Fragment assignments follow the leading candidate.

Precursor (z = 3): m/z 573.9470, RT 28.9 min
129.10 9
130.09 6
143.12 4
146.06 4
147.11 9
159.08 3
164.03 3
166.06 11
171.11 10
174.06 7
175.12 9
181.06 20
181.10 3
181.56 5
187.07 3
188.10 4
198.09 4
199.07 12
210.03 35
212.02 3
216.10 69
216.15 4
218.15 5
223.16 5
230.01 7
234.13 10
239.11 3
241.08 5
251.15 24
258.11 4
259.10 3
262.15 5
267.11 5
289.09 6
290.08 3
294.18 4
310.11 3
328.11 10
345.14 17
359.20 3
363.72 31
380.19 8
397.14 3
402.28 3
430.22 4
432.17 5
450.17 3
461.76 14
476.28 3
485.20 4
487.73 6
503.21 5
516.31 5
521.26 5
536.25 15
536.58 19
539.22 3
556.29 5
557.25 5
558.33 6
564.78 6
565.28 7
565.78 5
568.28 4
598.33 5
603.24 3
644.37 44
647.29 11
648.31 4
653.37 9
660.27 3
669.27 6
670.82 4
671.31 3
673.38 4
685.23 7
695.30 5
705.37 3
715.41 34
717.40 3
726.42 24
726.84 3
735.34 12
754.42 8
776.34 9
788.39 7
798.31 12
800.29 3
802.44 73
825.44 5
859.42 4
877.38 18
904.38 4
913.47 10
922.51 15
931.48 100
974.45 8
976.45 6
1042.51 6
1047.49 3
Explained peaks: {"y1-H2O": 129.10, "y1-NH3": 130.09, "y1": 147.11, "y2": 218.15, "a2": 223.16, "b2": 251.15, "b3": 380.19, "y9 2+": 461.76, "y5": 516.31, "y15 3+": 536.25, "y15 3+ 13C": 536.58, "prec-NH3 3+": 568.28, "y6": 653.37, "b6": 669.27, "y13 2+": 670.82, "b13 2+": 695.30, "y14 2+": 735.34, "y7": 754.42, "b7": 798.31, "y8": 825.44, "y9": 922.51}
Proposed sequence: IHEGCEEPATHNALAK (probable)
Modified residues: none
Precursor error: +8.5 ppm
Share of listed intensity explained: 20%
Cleavages seen: 12 of 15
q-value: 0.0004
Source protein: Clathrin heavy chain 1 (CLTC, Q00610)
Organism: Homo sapiens
Observed mass: 1718.819 Da
Order taken from the database: G4-E6, N12-A13

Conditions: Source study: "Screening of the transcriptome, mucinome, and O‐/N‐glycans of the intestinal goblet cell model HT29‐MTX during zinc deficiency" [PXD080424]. Sample: Homo sapiens. Peptides were produced with trypsin as the protease. Spectra from Orbitrap Eclipse, fragmentation method HCD.